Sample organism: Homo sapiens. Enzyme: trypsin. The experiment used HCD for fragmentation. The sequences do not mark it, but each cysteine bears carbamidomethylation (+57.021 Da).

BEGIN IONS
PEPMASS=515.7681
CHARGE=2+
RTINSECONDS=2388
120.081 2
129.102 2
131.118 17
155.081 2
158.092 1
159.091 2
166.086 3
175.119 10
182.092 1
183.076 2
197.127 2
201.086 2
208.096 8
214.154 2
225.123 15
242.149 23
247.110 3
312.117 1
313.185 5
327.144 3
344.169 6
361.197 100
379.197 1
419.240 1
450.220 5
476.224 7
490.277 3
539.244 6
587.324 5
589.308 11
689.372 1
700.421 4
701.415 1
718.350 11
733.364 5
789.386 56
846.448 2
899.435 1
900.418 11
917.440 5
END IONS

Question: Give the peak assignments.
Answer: y1 +R 175.119 | y2 +W 361.197 | y3 +D 476.224 | y4 +L 589.308 | y5 +E 718.350 | y6 +A 789.386 | y7 +Q 917.440 | b2 +IQ 242.149 | b3 +A 313.185 | y1-NH3 158.092 | y2-NH3 344.169 | y7-H2O 899.435 | y7-NH3 900.418 | y7-H2O^2 450.220 | b2-NH3 225.123 | a2 214.154 | internal-AE-H2O 183.076 | internal-AE 201.086 | imm(W) 159.091

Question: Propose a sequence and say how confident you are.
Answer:
- IQAELDWR | 0.99